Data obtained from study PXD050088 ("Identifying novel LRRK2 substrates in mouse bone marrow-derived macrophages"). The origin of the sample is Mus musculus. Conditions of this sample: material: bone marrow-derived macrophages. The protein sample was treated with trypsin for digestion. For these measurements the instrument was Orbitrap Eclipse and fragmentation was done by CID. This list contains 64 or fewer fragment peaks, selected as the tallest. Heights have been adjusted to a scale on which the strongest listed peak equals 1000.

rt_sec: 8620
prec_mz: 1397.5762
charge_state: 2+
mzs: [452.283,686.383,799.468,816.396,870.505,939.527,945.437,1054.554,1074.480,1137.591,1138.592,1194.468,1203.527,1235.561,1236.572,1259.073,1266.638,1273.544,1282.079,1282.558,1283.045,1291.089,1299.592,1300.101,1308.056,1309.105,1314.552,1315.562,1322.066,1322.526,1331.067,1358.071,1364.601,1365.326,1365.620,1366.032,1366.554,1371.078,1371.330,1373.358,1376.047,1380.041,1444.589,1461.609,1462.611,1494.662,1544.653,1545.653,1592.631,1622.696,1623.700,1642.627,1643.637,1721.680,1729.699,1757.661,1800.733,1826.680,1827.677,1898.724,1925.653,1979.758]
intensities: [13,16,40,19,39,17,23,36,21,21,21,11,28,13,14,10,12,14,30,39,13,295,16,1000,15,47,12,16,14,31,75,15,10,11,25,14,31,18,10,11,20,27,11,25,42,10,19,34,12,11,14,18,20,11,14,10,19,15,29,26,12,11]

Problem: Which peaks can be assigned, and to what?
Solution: 452.283 -> b1+, 686.383 -> b3+, 799.468 -> b4+, 816.396 -> y9+, 870.505 -> b5+, 939.527 -> b6-H3PO4+, 945.437 -> y10+, 1054.554 -> b7-H3PO4+, 1074.480 -> y11+, 1203.527 -> y12+, 1235.561 -> b8-H3PO4+, 1236.572 -> b8-H3PO4+ 13C, 1314.552 -> y13-H2O+, 1315.562 -> y13-H2O+ 13C, 1364.601 -> b9-H3PO4+, 1444.589 -> b9-H2O+, 1461.609 -> y14+, 1462.611 -> y14+ 13C, 1544.653 -> y15-H3PO4+, 1545.653 -> y15-H3PO4+ 13C, 1622.696 -> b11-H3PO4+, 1623.700 -> b11-H3PO4+ 13C, 1642.627 -> y15+, 1643.637 -> y15+ 13C, 1757.661 -> y16+, 1826.680 -> y17-H3PO4+, 1827.677 -> y17-H3PO4+ 13C

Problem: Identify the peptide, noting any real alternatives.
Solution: [+304.2071]-FSFLAS[+79.9663]DT[+79.9663]EEEEENSSAGPGAR - near certain, 99%

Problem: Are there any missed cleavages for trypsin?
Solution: None.

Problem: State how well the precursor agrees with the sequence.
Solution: Computed m/z 1397.5763, giving -0.1 ppm error.

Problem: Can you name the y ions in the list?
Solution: y9, y10, y11, y12, y14, y15 and y16.

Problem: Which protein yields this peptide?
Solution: Histone-lysine N-methyltransferase SETD1A (Setd1a, E9PYH6), residues 516 to 537.